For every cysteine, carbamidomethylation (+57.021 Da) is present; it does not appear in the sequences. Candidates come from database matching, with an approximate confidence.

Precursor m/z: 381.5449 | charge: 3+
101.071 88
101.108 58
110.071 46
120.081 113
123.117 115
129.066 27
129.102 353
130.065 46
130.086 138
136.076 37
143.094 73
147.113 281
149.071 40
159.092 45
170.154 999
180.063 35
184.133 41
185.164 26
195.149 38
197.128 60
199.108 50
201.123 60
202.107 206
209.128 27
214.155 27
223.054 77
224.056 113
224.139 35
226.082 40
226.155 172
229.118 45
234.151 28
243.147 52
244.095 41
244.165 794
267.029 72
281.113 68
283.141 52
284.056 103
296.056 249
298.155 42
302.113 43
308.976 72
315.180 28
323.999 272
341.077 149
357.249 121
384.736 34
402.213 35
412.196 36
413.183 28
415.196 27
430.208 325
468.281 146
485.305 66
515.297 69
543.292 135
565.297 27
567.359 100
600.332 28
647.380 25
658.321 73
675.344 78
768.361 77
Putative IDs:
* KWDLDQLPK: high, 99%
Calculated mass: 1141.6132 Da | Backbone bonds with an ion: 7 of 8 | Protein: RNA helicase (ddx17, F1QBS1) | Position in protein: 46-54 | Observed mass: 1141.613 Da | Order not fixed by the main ion series: K1-W2
Interpreted peaks: 147.11 = y1 | 244.17 = y2 | 357.25 = y3 | 485.31 = y4 | 600.33 = y5 | 315.18 = b2 | 430.21 = b3 | 543.29 = b4 | 658.32 = b5 | 129.10 = y1-H2O | 130.09 = y1-NH3 | 226.16 = y2-H2O | 468.28 = y4-NH3 | 298.16 = b2-NH3 | 412.20 = b3-H2O | 413.18 = b3-NH3 | 768.36 = b6-H2O | 101.11 = a1 | 402.21 = a3 | 515.30 = a4 | 415.20 = int. WDL | 101.07 = immonium Q | 159.09 = immonium W

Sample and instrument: Biological source: Danio rerio. Sample details: material: larval heads. Digest: trypsin. The spectra were recorded on Q Exactive. The software merged each recognised isotope cluster into one peak at charge 1.